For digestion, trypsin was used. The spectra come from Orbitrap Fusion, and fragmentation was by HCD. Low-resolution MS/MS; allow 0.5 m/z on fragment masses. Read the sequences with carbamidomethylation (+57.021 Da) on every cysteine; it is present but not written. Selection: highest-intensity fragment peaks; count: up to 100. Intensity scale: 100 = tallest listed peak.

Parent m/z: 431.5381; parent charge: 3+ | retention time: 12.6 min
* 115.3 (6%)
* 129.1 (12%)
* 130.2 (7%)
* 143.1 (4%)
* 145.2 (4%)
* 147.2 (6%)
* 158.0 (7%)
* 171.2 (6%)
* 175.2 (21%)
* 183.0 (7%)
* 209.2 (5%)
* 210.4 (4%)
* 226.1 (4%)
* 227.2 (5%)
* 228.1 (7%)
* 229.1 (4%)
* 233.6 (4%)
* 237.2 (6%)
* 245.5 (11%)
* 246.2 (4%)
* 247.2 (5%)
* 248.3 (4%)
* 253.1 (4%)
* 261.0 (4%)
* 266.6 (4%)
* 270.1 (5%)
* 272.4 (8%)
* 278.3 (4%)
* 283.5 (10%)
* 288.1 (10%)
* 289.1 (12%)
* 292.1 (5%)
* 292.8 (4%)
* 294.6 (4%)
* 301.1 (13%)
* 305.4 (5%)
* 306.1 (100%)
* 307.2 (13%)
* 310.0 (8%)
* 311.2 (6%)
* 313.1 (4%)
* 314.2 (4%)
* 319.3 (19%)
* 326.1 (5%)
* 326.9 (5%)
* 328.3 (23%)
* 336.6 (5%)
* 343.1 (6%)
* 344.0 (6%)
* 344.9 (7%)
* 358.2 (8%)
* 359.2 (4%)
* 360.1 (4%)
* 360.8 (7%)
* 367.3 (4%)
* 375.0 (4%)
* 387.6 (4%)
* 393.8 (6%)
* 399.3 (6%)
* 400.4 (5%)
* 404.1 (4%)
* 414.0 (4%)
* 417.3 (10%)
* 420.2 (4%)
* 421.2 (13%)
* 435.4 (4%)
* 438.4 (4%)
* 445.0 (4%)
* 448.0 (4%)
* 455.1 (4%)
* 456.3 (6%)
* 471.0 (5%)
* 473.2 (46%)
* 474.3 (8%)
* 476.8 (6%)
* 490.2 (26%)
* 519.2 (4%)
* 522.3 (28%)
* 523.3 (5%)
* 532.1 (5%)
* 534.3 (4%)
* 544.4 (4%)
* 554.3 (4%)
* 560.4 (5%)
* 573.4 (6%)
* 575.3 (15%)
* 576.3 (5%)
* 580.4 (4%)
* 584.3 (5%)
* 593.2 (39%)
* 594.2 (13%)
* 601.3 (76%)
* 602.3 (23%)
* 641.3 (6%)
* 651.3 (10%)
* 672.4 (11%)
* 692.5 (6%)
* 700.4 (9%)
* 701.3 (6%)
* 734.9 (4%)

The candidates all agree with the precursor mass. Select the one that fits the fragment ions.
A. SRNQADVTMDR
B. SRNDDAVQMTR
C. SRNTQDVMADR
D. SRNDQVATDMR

Which one? D, SRNDQVATDMR.

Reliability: 0.99
Fragment matches:
175.2 y1
288.1 y2-H2O or y5-H2O 2+
289.1 y2-NH3
301.1 b5 2+
306.1 y2
358.2 b3
421.2 y3
473.2 b4
474.3 b4 M+1
522.3 y4
523.3 y4 M+1
575.3 y5-H2O
593.2 y5
594.2 y5 M+1
601.3 b5
602.3 b5 M+1
700.4 b6